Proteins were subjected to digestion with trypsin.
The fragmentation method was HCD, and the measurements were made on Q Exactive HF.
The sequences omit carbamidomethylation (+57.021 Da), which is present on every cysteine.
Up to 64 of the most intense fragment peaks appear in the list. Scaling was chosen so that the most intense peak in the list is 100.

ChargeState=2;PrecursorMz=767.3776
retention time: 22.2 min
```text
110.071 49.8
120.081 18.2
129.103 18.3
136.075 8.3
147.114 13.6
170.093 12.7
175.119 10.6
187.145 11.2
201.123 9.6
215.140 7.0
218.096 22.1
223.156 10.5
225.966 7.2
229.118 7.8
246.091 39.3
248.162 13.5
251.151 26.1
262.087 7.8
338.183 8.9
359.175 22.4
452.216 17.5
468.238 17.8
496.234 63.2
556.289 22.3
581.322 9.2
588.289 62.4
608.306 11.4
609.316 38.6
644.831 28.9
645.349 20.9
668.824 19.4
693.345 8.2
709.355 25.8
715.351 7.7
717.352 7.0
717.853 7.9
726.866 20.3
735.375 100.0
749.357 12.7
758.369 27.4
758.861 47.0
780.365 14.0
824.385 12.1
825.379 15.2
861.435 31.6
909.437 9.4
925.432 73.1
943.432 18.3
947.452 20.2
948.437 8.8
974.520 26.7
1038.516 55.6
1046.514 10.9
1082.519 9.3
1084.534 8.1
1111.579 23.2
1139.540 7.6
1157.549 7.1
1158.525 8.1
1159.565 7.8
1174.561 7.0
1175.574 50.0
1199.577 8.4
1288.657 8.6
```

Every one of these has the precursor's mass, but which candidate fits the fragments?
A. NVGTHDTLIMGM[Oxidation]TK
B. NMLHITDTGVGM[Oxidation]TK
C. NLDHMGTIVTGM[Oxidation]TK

B. b and y ions with a match: 5 for A, 18 for B and 5 for C.

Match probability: 99%
Marked peaks: 110.07 -> H immonium, 129.10 -> y1-H2O, 147.11 -> y1, 187.15 -> internal-IT-CO, 215.14 -> internal-IT, 218.10 -> a2, 223.16 -> internal-LH-CO, 246.09 -> b2, 248.16 -> y2, 251.15 -> internal-LH, 359.18 -> b3, 452.22 -> y4, 468.24 -> a4, 496.23 -> b4, 556.29 -> y11-CH4SO(2+), 581.32 -> a5, 588.29 -> y11(2+), 608.31 -> y6, 609.32 -> b5, 644.83 -> y12(2+), 693.35 -> b6-NH3, 709.36 -> y7, 735.38 -> precursor-CH4SO(2+), 758.37 -> precursor-H2O(2+), 758.86 -> precursor-NH3(2+), 824.39 -> y8, 861.44 -> y9-CH4SO, 925.43 -> y9, 974.52 -> y10-CH4SO, 1038.52 -> y10, 1082.52 -> b10, 1111.58 -> y11-CH4SO, 1139.54 -> b11, 1157.55 -> y11-H2O, 1175.57 -> y11, 1288.66 -> y12